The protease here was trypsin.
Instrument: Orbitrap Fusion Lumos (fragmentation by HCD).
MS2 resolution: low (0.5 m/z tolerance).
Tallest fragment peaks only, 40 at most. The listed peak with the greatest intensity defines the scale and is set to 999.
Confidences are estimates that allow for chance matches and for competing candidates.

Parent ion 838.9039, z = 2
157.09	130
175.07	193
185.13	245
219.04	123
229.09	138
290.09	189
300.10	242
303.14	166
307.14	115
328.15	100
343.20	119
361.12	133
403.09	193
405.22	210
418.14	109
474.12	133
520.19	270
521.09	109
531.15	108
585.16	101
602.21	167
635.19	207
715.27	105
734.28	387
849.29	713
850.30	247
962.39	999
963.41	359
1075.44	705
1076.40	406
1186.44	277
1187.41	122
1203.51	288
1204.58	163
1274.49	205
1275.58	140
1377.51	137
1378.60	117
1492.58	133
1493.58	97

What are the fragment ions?
175.07 -> y1 +R, 405.22 -> y3 +MV, 520.19 -> y4 +D, 635.19 -> y5 +D, 734.28 -> y6 +V, 849.29 -> y7 +D, 962.39 -> y8 +L, 1075.44 -> y9 +L, 1203.51 -> y10 +Q, 1274.49 -> y11 +A, 1377.51 -> y12 +C, 1492.58 -> y13 +D, 185.13 -> b2 +LA, 300.10 -> b3 +D, 403.09 -> b4 +C, 474.12 -> b5 +A, 602.21 -> b6 +Q, 715.27 -> b7 +L, 1186.44 -> y10-NH3, 585.16 -> b6-NH3, 157.09 -> a2, 521.09 -> y4 iso1, 850.30 -> y7 iso1, 963.41 -> y8 iso1, 1076.40 -> y9 iso1, 1187.41 -> y10-NH3 iso1, 1204.58 -> y10 iso1, 1275.58 -> y11 iso1, 1378.60 -> y12 iso1, 1493.58 -> y13 iso1

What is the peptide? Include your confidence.
LADCAQLLDVDDMVR 99%

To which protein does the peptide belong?
Smoothelin-like protein 1 (SMTNL1, A8MU46), residues 449 to 463.

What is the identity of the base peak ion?
m/z 962.39 corresponds to y8, i.e. the last 8 residues (LDVDDMVR), charge 1+.

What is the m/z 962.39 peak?
The signal at m/z 962.39 is annotated y8: the last 8 residues (LDVDDMVR), charge 1+.

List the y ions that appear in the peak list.
y1, y3, y4, y5, y6, y7, y8, y9, y10, y11, y12 and y13.